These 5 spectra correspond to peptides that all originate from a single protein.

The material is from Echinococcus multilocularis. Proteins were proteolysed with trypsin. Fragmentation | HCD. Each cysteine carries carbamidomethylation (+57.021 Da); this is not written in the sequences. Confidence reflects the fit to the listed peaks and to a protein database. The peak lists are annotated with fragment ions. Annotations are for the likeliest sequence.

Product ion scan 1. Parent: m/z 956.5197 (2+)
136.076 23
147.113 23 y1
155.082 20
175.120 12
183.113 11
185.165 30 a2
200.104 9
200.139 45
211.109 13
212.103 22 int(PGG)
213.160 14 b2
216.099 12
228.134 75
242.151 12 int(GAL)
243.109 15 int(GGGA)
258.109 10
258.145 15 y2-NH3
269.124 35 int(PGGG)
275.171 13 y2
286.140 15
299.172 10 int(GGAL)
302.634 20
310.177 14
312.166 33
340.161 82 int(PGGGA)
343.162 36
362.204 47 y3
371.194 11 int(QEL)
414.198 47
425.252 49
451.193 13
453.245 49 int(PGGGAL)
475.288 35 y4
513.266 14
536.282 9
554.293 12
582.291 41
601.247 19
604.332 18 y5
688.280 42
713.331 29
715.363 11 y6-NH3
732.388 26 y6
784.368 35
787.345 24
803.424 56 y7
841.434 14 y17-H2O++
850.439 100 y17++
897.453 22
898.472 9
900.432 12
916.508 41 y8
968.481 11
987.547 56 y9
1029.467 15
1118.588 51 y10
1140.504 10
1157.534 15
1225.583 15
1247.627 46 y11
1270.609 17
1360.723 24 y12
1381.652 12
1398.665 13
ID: LVPGGGALEMALAQELSQK [90%]

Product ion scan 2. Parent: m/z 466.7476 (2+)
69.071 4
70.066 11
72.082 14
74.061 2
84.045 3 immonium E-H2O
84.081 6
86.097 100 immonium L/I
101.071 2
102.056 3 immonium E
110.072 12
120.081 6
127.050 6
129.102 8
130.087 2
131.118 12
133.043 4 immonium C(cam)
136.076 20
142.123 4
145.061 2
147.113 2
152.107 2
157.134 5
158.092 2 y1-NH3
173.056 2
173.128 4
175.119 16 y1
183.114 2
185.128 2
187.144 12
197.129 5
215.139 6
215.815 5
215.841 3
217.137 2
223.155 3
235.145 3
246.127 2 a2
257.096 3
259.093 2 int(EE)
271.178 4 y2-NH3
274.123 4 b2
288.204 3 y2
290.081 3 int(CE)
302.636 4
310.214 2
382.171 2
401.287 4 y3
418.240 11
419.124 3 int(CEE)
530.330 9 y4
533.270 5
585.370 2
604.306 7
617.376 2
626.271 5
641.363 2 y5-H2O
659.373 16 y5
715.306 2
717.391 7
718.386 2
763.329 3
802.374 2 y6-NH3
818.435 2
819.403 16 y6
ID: ICEEIIR [99%]

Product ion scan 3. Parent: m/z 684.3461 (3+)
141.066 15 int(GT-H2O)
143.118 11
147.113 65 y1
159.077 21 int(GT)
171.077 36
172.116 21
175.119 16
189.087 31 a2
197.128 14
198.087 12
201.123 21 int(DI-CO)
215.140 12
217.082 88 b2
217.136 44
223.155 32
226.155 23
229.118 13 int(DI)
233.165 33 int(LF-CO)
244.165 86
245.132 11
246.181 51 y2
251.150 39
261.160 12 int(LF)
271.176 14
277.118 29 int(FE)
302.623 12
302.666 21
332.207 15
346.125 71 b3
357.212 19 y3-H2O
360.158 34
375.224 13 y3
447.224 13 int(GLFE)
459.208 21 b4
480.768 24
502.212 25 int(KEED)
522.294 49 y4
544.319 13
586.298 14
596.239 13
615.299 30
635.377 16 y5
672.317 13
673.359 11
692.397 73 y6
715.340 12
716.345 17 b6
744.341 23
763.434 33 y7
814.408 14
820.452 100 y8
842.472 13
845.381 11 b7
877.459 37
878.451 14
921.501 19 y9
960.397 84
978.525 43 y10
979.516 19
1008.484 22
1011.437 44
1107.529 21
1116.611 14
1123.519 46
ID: TDEIKEEDIGTGAGLFEVK [99%]
Probably co-isolated: MLDMGFEQQIR, 2+, precursor 684.32. Ions: 175.119 y1, 245.132 b2, 360.158 b3, 544.319 y4, 673.359 y5, 1123.519 y9

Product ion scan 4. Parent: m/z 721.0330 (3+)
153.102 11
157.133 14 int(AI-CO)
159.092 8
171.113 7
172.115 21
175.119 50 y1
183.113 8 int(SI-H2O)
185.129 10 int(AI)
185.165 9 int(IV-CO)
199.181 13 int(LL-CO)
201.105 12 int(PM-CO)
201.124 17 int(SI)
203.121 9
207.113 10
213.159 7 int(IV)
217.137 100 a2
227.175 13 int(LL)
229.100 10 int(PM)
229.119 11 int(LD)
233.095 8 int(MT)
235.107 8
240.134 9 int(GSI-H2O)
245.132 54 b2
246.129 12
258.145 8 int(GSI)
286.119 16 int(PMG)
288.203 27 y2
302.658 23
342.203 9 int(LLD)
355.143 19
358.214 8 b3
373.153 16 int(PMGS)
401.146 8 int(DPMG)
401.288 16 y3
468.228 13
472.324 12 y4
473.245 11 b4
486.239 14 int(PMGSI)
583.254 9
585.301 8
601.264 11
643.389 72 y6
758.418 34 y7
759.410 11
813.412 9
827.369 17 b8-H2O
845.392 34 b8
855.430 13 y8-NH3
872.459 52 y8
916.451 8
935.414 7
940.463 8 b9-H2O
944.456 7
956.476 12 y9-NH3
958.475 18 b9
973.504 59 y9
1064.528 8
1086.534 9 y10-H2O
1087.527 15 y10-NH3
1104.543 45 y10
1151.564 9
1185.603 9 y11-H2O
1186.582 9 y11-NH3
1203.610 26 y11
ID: MLLDPMGSIVMTNDGNAILR [99%]

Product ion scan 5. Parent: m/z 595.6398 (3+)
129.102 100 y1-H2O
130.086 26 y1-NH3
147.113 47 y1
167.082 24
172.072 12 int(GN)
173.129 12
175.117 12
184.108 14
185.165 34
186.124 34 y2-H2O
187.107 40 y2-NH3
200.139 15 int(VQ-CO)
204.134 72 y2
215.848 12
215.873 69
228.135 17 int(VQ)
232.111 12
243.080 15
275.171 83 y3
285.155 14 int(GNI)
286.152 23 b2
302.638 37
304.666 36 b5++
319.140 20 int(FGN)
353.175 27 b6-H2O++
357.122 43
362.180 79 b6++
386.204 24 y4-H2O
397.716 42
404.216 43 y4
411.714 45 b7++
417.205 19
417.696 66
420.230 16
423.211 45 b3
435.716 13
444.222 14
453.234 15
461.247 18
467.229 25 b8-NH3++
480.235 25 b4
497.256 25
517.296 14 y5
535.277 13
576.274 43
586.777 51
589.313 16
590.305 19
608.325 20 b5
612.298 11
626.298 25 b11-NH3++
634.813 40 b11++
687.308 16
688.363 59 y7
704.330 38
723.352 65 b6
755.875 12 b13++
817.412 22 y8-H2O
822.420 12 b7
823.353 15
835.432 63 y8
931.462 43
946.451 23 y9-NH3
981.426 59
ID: REHGKDVQFGNIEAGK [99%]
Probably co-isolated: QMNLQDQTGR, 2+, precursor 595.78. Ions: 175.117 y1, 461.247 y4, 576.274 y5, 704.330 y6, 931.462 y8

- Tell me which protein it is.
  T-complex protein 1 subunit gamma (EmuJ_000872100, A0A068YCU0).

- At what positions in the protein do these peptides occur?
  REHGKDVQFGNIEAGK (15-30), MLLDPMGSIVMTNDGNAILR (48-67), ICEEIIR (278-284), TDEIKEEDIGTGAGLFEVK (335-353), LVPGGGALEMALAQELSQK (407-425).

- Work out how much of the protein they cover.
  Coverage 15% (81/539 residues).